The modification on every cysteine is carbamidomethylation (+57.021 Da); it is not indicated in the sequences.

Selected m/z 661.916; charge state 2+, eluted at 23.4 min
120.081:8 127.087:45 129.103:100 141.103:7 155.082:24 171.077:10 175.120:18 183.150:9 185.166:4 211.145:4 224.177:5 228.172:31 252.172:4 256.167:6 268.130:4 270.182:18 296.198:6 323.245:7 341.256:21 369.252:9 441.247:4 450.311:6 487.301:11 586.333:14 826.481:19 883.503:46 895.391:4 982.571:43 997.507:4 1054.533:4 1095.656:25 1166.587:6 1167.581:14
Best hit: VKIVGPLEVNVR
P(correct): 99%
Modifications: none | Chemical formula: C60H107N17O16 | Calculated monoisotopic mass: 1321.8082 Da | Intensity explained: 58% | Bond coverage: 6 of 11 | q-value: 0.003 | Organism: Homo sapiens | Observed mass: 1321.817 Da | Order not fixed by the main ion series: V1-K2, P6-E8, V9-V11
What each peak is:
m/z 127.087: internal-GP-CO
m/z 155.082: internal-GP
m/z 175.120: y(1)
m/z 211.145: b(2)-NH3
m/z 228.172: b(2)
m/z 270.182: internal-IVG
m/z 323.245: b(3)-H2O
m/z 341.256: b(3)
m/z 487.301: y(4)
m/z 826.481: y(7)
m/z 883.503: y(8)
m/z 982.571: y(9)
m/z 1095.656: y(10)

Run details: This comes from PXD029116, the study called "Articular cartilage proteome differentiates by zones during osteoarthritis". The sample under study is from Homo sapiens. Sample details: material: articular cartilage; extract: superficial zone. The protease used was trypsin. Data acquired on Q Exactive.